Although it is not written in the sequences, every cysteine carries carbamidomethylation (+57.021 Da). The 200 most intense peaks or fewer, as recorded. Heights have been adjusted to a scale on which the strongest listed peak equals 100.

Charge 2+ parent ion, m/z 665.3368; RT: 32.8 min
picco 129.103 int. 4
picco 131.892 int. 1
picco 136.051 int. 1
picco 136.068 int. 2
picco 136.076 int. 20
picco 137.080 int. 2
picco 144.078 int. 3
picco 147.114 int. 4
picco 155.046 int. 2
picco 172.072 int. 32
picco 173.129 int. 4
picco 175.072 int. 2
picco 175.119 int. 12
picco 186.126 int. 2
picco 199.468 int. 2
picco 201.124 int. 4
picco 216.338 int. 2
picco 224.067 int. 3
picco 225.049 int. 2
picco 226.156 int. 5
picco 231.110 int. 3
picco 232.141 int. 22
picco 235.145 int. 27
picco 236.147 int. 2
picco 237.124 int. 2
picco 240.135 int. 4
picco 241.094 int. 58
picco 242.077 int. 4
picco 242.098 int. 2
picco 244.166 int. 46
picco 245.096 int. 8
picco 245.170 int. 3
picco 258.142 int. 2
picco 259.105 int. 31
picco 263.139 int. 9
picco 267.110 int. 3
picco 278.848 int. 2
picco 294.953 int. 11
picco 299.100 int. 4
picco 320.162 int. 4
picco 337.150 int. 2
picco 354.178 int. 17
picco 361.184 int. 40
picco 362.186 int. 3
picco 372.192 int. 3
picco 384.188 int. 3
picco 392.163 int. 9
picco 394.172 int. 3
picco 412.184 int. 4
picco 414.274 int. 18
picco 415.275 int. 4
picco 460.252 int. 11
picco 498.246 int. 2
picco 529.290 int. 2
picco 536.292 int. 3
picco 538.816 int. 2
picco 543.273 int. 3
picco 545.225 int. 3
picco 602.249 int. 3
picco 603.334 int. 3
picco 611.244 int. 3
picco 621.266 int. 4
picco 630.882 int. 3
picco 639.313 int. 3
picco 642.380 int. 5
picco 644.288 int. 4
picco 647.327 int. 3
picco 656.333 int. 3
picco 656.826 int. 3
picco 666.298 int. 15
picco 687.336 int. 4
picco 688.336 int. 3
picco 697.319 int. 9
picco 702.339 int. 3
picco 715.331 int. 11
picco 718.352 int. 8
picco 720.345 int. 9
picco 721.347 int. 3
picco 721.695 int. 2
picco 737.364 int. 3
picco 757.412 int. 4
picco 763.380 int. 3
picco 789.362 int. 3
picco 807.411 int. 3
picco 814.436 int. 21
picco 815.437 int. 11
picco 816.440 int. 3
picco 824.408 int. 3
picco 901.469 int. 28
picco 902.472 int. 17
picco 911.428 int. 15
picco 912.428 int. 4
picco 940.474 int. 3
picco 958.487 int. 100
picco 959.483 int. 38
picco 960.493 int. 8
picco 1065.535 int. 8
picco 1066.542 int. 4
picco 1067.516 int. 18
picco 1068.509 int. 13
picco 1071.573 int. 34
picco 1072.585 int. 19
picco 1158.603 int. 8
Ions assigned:
- 147.114: y1 +K
- 244.166: y2 +P
- 414.274: y4 +GL
- 642.380: y6 +ID
- 757.412: y7 +D
- 814.436: y8 +G
- 901.469: y9 +S
- 958.487: y10 +G
- 1071.573: y11 +L
- 536.292: y11 2+
- 1158.603: y12 +S
- 172.072: b2 +NG
- 259.105: b3 +S
- 372.192: b4 +L
- 129.103: y1-H2O
- 226.156: y2-H2O
- 940.474: y10-H2O
- 155.046: b2-NH3
- 241.094: b3-H2O
- 242.077: b3-NH3
- 354.178: b4-H2O
- 412.184: b5-NH3
- 144.078: a2
- 231.110: a3
- 656.333: prec-H2O 2+
- 656.826: prec-NH3 2+
- 173.129: internal SL-CO
- 201.124: internal SL
- 242.098: b3-H2O isotope
- 245.170: y2 isotope
- 415.275: y4 isotope
- 815.437: y8 isotope
- 816.440: y8 2nd isotope
- 902.472: y9 isotope
- 959.483: y10 isotope
- 960.493: y10 2nd isotope
- 1072.585: y11 isotope
Putative IDs: {"NGSLGSGDIDGLPK": "near certain"}
Elemental formula: C55H92N16O22
Monoisotopic mass: 1328.6572 Da
Mass error: +1.4 ppm
Explained intensity: 58%
Bond coverage: 10 of 13
Species: Homo sapiens
Observed mass: 1328.659 Da
Residues the ladder does not order: N1-G2, I9-D10, G11-L12

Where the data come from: The origin of the sample is Homo sapiens. Precursors were fragmented using HCD.